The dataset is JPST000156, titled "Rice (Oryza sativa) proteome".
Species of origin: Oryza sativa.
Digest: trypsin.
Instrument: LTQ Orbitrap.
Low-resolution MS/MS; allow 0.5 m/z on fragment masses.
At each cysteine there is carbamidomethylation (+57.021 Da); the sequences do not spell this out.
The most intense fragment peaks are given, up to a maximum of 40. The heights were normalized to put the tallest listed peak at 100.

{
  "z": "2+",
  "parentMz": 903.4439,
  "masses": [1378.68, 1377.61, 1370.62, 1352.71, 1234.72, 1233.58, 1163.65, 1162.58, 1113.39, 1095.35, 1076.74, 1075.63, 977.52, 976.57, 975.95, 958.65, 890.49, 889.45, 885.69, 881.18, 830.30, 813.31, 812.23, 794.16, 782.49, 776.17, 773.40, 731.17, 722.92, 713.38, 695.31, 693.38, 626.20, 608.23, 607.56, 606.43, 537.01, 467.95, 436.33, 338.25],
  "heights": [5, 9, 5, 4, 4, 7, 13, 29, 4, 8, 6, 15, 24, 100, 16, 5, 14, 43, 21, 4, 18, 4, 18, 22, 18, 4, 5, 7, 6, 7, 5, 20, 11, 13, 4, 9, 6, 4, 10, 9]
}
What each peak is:
- y4, 436.33
- y6, 606.43
- y7, 693.38
- y9, 889.45
- y10, 976.57
- y11, 1075.63
- y12, 1162.58
- y13, 1233.58
- y15, 1377.61
- y17(2+), 782.49
- b8, 731.17
- b9, 830.30
- b12, 1113.39
- b15, 1370.62
- y10-H2O, 958.65
- y13-H2O(2+), 608.23
- y17-H2O(2+), 773.40
- b7-H2O, 626.20
- b8-H2O, 713.38
- b9-H2O, 812.23
- b12-H2O, 1095.35
- b15-H2O, 1352.71
- y6 iso1, 607.56
- b9-H2O iso1, 813.31
- y9 iso1, 890.49
- y10 iso1, 977.52
- y11 iso1, 1076.74
- y12 iso1, 1163.65
- y13 iso1, 1234.72
- y15 iso1, 1378.68
Peptide matches:
- ELGEGSASVSPVSGLSSSR [99%]
PTMs: none | Molecular formula: C73H124N22O31 | Share of listed intensity explained: 82% | Measured neutral mass: 1804.873 Da | Residues the ladder does not order: E1-L2, G3-E4, G5-S6, P11-V12, G14-L15, S16-R19